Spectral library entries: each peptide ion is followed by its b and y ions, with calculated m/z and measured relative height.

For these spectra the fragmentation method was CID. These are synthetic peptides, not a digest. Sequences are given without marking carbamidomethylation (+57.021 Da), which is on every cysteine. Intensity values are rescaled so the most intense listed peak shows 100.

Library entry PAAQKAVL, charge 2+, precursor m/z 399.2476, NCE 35
132.102; 11 y1
169.097; 28 b2
231.170; 14 y2
240.134; 11 b3
248.648; 3 b5^2
284.166; 8 b6^2
302.207; 2 y3
333.700; 100 b7^2
350.721; 2 y7^2
368.193; 17 b4
430.302; 7 y4
496.288; 17 b5
558.361; 11 y5
567.325; 19 b6
629.398; 71 y6
666.393; 38 b7
700.435; 27 y7

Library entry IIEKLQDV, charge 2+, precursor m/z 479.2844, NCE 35
227.175; 30 b2
233.113; 9 y2
356.218; 4 b3
361.172; 2 y3
420.745; 22 b7^2
422.742; 5 y7^2
597.397; 3 b5
602.351; 8 y5
725.456; 16 b6
731.393; 100 y6
840.483; 7 b7
844.477; 6 y7

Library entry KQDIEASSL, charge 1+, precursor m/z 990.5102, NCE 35
372.188; 10 b3
377.203; 1 y4
485.272; 24 b4
506.246; 3 y5
614.314; 45 b5
619.330; 7 y6
685.352; 82 b6
734.357; 4 y7
772.384; 94 b7
859.416; 100 b8
862.415; 16 y8

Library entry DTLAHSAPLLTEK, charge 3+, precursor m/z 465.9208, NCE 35
189.105; 7 y3^2
217.082; 11 b2
245.647; 1 y4^2
313.151; 2 b6^2
330.166; 4 b3
348.669; 17 b7^2
350.716; 38 y6^2
377.203; 5 y3
397.196; 5 b8^2
429.750; 4 y8^2
453.738; 47 b9^2
490.287; 8 y4
498.280; 2 y9^2
510.280; 4 b10^2
533.798; 42 y10^2
590.340; 100 y11^2
603.371; 4 y5
625.294; 2 b6
640.864; 2 y12^2
696.331; 12 b7
700.424; 31 y6

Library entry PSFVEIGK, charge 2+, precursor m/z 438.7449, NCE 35
147.113; 3 y1
185.092; 25 b2
204.134; 12 y2
317.218; 30 y3
332.160; 8 b3
346.703; 2 y6^2
431.229; 6 b4
446.261; 9 y4
545.329; 32 y5
560.271; 16 b5
673.356; 6 b6
692.398; 100 y6
730.377; 2 b7
779.430; 77 y7

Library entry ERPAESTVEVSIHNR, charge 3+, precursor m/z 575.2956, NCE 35
175.119; 4 y1
213.614; 7 y3^2
227.624; 1 b4^2
270.156; 9 y4^2
286.151; 8 b2
289.162; 17 y2
313.672; 12 y5^2
363.206; 26 y6^2
383.204; 2 b3
386.185; 5 b7^2
426.221; 72 y3
427.728; 18 y7^2
435.719; 12 b8^2
454.241; 4 b4
477.262; 9 y8^2
500.241; 42 b9^2
527.786; 7 y9^2
539.305; 42 y4
549.775; 20 b10^2
583.283; 12 b5
593.291; 10 b11^2
626.337; 100 y5
635.823; 1 y11^2
649.833; 2 b12^2
670.315; 7 b6
671.341; 3 y12^2
718.362; 27 b13^2
719.868; 18 y13^2
725.405; 51 y6
771.363; 30 b7
775.384; 10 b14^2
797.918; 3 y14^2
854.448; 50 y7
870.432; 29 b8
953.516; 5 y8
999.474; 37 b9
1098.543; 6 b10
1185.575; 4 b11
1298.659; 4 b12

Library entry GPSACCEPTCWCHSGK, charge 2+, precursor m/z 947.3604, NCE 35
291.166; 6 y3
428.225; 3 y4
473.181; 4 b5
566.737; 8 y9^2
588.256; 10 y5
631.258; 2 y10^2
633.212; 4 b6
711.273; 6 y11^2
762.255; 13 b7
774.335; 25 y6
791.289; 18 y12^2
802.281; 3 b13^2
826.807; 15 y13^2
845.797; 7 b14^2
859.307; 4 b8
870.323; 10 y14^2
874.308; 2 b15^2
918.850; 16 y15^2
934.366; 11 y7
960.355; 2 b9
1035.413; 6 y8
1120.386; 9 b10
1132.466; 100 y9
1261.509; 15 y10
1306.465; 9 b11
1421.540; 13 y11
1466.496; 5 b12
1581.570; 13 y12
1603.554; 7 b13
1690.587; 4 b14
1739.639; 4 y14

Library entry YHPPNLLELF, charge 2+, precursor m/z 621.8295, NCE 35
279.170; 22 y2
301.130; 5 b2
398.182; 1 b3
408.213; 7 y3
418.227; 3 b7^2
482.748; 21 b8^2
495.235; 1 b4
521.297; 6 y4
539.290; 100 b9^2
540.298; 28 y9^2
609.278; 5 b5
722.362; 8 b6
835.446; 20 b7
942.529; 6 y8
964.489; 53 b8
1077.573; 28 b9

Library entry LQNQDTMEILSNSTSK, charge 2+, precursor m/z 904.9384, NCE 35
335.193; 6 y3
356.193; 4 b3
422.225; 14 y4
425.237; 1 y8^2
484.251; 7 b4
536.267; 19 y5
555.279; 2 y10^2
599.278; 14 b5
605.803; 7 y11^2
623.299; 100 y6
700.326; 6 b6
727.346; 4 y13^2
736.384; 99 y7
784.367; 37 y14^2
831.367; 28 b7
848.396; 10 y15^2
849.468; 50 y8
960.409; 13 b8
978.510; 45 y9
1073.493; 35 b9
1109.551; 24 y10
1186.577; 30 b10
1210.598; 35 y11
1273.609; 8 b11
1325.625; 35 y12
1387.652; 5 b12
1453.684; 15 y13
1474.684; 3 b13
1567.727; 38 y14
1575.732; 3 b14
1662.764; 2 b15

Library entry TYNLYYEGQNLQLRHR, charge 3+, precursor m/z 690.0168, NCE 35
265.118; 6 b2
379.161; 6 b3
492.245; 7 b4
532.807; 1 y8^2
561.318; 5 y9^2
625.839; 5 y10^2
655.309; 4 b5
707.371; 42 y11^2
788.903; 66 y12^2
818.372; 1 b6
845.445; 24 y13^2
902.466; 100 y14^2
947.415; 1 b7
983.998; 2 y15^2

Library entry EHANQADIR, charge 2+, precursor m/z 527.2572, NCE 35
175.119; 9 y1
226.598; 5 b4^2
267.109; 9 b2
288.203; 100 y2
338.146; 9 b3
403.230; 9 y3
462.736; 32 y8^2
474.267; 23 y4
580.247; 9 b5
602.326; 14 y5
651.284; 9 b6
716.369; 18 y6
766.311; 59 b7
787.406; 32 y7
879.396; 5 b8